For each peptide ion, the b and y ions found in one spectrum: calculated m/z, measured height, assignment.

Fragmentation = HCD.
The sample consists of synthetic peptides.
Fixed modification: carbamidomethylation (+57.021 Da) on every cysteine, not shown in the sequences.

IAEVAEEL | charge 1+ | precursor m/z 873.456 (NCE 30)
(132.102,70) (y1)
(185.128,390) (b2)
(261.145,80) (y2)
(314.171,999) (b3)
(390.187,40) (y3)
(413.239,280) (b4)
(461.224,40) (y4)
(484.277,160) (b5)
(560.293,30) (y5)
(613.319,120) (b6)
(689.335,20) (y6)
(742.362,50) (b7)

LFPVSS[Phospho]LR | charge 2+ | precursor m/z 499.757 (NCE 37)
(175.119,999) (y1)
(261.160,220) (b2)
(288.203,490) (y2)
(369.681,549) (y6++)
(542.233,130) (y4)
(738.355,430) (y6)

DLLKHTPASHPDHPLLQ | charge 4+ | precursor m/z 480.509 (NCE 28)
(147.076,808) (y1)
(229.118,118) (b2)
(260.160,426) (y2)
(304.182,44) (y5++)
(342.202,29) (b3)
(354.706,73) (b6++)
(404.544,29) (y11+++)
(410.222,73) (y7++)
(438.226,15) (y12+++)
(470.297,103) (y4)
(483.913,323) (y13+++)
(516.264,191) (b14+++)
(550.796,132) (b10++)
(553.958,470) (b15+++)
(564.306,88) (y15+++)
(591.653,191) (b16+++)
(606.312,206) (y11++)
(607.356,59) (y5)
(656.836,103) (y12++)
(708.404,59) (b6)
(725.365,999) (y13++)
(819.436,44) (y7)
(830.434,88) (b15++)

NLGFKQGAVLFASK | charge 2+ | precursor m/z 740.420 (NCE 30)
(147.113,160) (y1)
(228.134,30) (b2)
(234.145,470) (y2)
(305.182,490) (y3)
(452.250,569) (y4)
(458.256,30) (b9++)
(514.798,30) (b10++)
(524.811,70) (y10++)
(560.319,340) (b5)
(565.334,380) (y5)
(588.332,20) (b11++)
(598.345,80) (y11++)
(626.856,120) (y12++)
(664.403,180) (y6)
(683.398,370) (y13++)
(688.378,210) (b6)
(735.440,140) (y7)
(745.399,60) (b7)
(792.461,999) (y8)
(816.436,90) (b8)
(915.505,200) (b9)
(920.520,809) (y9)
(1028.589,140) (b10)
(1048.615,20) (y10)
(1175.657,80) (b11)
(1246.694,50) (b12)
(1333.726,20) (b13)

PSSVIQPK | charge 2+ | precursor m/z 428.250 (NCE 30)
(147.113,240) (y1)
(185.092,310) (b2)
(244.166,999) (y2)
(272.124,110) (b3)
(371.193,220) (b4)
(372.224,370) (y3)
(484.277,140) (b5)
(485.308,160) (y4)
(584.377,70) (y5)
(612.335,90) (b6)
(671.409,300) (y6)
(758.441,400) (y7)

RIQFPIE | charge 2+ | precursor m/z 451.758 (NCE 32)
(148.060,270) (y1)
(261.145,20) (y2)
(270.192,20) (b2)
(321.690,10) (b5++)
(358.197,40) (y3)
(398.251,320) (b3)
(505.266,10) (y4)
(545.319,999) (b4)
(642.372,40) (b5)
(755.456,120) (b6)

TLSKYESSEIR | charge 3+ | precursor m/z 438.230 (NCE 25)
(175.119,70) (y1)
(215.139,150) (b2)
(288.203,130) (y2)
(417.246,50) (y3)
(504.278,90) (y4)
(506.259,80) (y8++)
(549.775,999) (y9++)
(591.310,500) (y5)
(606.317,170) (y10++)
(720.352,120) (y6)
(722.372,10) (b6)
(883.416,310) (y7)

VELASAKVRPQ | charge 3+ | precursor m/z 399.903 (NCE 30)
(147.076,460) (y1)
(229.118,330) (b2)
(244.129,260) (y2)
(314.200,120) (y5++)
(349.719,130) (y6++)
(393.235,659) (y7++)
(399.740,90) (b8++)
(400.230,629) (y3)
(428.754,919) (y8++)
(485.296,939) (y9++)
(499.299,669) (y4)
(549.817,999) (y10++)
(627.394,509) (y5)
(698.431,360) (y6)
(785.463,609) (y7)
(856.500,380) (y8)

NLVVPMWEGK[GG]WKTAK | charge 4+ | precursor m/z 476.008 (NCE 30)
(147.113,899) (y1)
(218.150,230) (y2)
(228.134,509) (b2)
(319.198,320) (y3)
(327.203,989) (b3)
(426.271,579) (b4)
(438.259,100) (y6++)
(447.293,190) (y4)
(466.769,629) (y7++)
(492.587,470) (y11+++)
(523.324,260) (b5)
(531.291,330) (y8++)
(624.330,999) (y9++)
(633.372,440) (y5)
(689.850,360) (y10++)
(738.377,529) (y11++)
(932.531,400) (y7)